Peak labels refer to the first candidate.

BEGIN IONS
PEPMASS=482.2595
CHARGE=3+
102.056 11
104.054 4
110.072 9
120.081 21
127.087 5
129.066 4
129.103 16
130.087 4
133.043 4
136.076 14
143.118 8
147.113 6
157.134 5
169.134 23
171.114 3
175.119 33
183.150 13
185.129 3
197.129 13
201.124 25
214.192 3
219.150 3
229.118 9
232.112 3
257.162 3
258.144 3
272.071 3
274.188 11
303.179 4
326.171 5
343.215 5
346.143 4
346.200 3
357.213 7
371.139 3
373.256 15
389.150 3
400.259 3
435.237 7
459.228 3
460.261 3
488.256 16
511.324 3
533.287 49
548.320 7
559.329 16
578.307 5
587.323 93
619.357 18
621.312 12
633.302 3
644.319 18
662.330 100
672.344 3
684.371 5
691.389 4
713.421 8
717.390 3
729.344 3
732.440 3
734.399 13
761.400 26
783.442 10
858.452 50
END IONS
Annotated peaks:
662.330 y5
587.323 b5
858.452 y7
533.287 y4
175.119 y1
761.400 y6
201.124 internal LD-CO
169.134 internal VP-CO
644.319 y5-H2O
559.329 a5
488.256 b4
373.256 y3
197.129 internal VP
102.056 imm. E
274.188 y2
783.442 b7
229.118 internal LD
357.213 b3
684.371 b6
326.171 internal PVE
133.043 imm. C(cam)
104.054 imm. M
346.143 internal DMV
257.162 y2-NH3
459.228 internal LDMV
371.139 internal VEC(+57.02)-H2O
214.192 a2
389.150 internal VEC(+57.02)
460.261 a4
Proposed sequence: KLDMVPVEC(+57.02)VVR (almost certain, 99%)
Modified residues: carbamidomethylation on C9; Theoretical neutral mass: 1443.7578 Da; Mass error: -0.8 ppm; Intensity explained: 71%; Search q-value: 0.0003; Taxon: Enterobacter cloacae; Observed mass: 1443.757 Da; Stretches of unproven order: K1-D3

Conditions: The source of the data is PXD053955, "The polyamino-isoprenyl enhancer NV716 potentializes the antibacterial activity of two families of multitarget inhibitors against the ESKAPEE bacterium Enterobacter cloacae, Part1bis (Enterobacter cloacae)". Organism(s): Enterobacter cloacae. Recorded for this sample: strain: ATCC 23355; material: cell lysate; extract: streptavidin enrichment of click-labelled proteins. Cleaved with trypsin. These spectra were measured on Q Exactive Plus. These are deconvoluted peaks, so an ion of higher charge, the precursor included, can appear at its 1+ m/z.